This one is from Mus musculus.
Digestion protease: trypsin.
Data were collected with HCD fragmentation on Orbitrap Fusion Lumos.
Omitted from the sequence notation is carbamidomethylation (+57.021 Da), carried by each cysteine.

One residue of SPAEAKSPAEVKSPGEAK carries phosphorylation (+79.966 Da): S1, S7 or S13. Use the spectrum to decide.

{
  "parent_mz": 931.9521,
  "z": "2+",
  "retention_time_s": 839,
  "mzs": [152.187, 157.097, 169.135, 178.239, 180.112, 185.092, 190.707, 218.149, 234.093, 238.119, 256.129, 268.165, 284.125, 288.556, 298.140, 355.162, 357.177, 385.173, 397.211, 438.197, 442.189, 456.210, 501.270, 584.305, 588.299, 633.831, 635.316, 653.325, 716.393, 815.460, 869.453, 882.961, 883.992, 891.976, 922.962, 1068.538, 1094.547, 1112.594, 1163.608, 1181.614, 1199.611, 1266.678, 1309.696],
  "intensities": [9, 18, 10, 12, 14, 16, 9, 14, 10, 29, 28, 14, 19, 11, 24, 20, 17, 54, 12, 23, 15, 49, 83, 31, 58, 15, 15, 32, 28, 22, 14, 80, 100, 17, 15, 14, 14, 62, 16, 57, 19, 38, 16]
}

Take b4 at 385.173, b5 at 456.210 and b6 at 584.305: this evidence fits S7 and not S1. Looking at y6 at 588.299, y7 at 716.393 and y11 at 1112.594, the match is with S7, not with S13. The modified residue is S7: SPAEAKS[+79.9663]PAEVKSPGEAK.

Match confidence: 99%
Assigned peaks:
| m/z | ion |
|---|---|
| 218.149 | y2 +AK |
| 501.270 | y5 +PGE |
| 588.299 | y6 +S |
| 716.393 | y7 +K |
| 815.460 | y8 +V |
| 1112.594 | y11 +PAE |
| 185.092 | b2 +SP |
| 256.129 | b3 +A |
| 385.173 | b4 +E |
| 456.210 | b5 +A |
| 584.305 | b6 +K |
| 1181.614 | y12-H3PO4 |
| 238.119 | b3-H2O |
| 438.197 | b5-H2O |
| 653.325 | b7-H3PO4 |
| 157.097 | a2 |
| 357.177 | a4 |
| 882.961 | precursor-H3PO4 2+ |
| 284.125 | internal PGE |
| 298.140 | internal PAE |
| 355.162 | internal PGEA |
| 397.211 | internal PAEV |